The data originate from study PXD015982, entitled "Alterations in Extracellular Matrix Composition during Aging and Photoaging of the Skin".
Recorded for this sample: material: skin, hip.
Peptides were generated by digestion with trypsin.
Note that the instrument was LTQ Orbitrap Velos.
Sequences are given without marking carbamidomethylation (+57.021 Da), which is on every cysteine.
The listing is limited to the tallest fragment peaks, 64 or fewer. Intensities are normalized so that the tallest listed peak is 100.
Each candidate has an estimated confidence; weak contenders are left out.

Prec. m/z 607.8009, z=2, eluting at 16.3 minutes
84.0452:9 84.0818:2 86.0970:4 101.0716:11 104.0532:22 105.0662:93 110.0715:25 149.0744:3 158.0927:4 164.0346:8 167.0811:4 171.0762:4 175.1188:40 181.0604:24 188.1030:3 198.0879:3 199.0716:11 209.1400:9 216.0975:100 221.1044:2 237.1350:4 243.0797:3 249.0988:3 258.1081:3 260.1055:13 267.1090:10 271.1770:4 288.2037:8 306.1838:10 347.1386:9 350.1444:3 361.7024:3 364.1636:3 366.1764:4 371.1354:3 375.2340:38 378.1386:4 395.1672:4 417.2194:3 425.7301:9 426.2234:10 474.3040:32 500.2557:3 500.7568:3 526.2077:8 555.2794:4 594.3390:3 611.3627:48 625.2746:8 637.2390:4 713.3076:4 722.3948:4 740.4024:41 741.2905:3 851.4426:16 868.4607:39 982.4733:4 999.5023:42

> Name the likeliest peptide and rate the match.
- SQMQEHVSLR, probability 99%

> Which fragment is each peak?
84.0452 is immonium E-H2O | 86.0970 is immonium L/I | 101.0716 is immonium Q | 104.0532 is immonium M | 110.0715 is immonium H | 158.0927 is y1-NH3+ | 175.1188 is y1+ | 188.1030 is a2+ | 198.0879 is b2-H2O+ | 199.0716 is b2-NH3+ | 209.1400 is internal-HV-CO | 216.0975 is b2+ | 237.1350 is internal-HV | 249.0988 is internal-EH-H2O | 258.1081 is internal-QE | 260.1055 is internal-QM | 267.1090 is internal-EH | 271.1770 is y2-NH3+ | 288.2037 is y2+ | 306.1838 is y5++ | 347.1386 is b3+ | 361.7024 is y6-H2O++ | 366.1764 is internal-EHV | 375.2340 is y3+ | 395.1672 is internal-QEH | 425.7301 is y7-H2O++ | 426.2234 is y7-NH3++ | 474.3040 is y4+ | 500.2557 is y8++ | 500.7568 is y8++ iso1 | 526.2077 is internal-MQEH | 555.2794 is y9-H2O++ | 594.3390 is y5-NH3+ | 611.3627 is y5+ | 713.3076 is a6+ | 722.3948 is y6-H2O+ | 740.4024 is y6+ | 741.2905 is b6+ | 851.4426 is y7-NH3+ | 868.4607 is y7+ | 982.4733 is y8-NH3+ | 999.5023 is y8+

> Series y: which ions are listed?
y1, y2, y3, y4, y5, y6, y7 and y8.

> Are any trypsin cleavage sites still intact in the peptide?
No missed cleavages.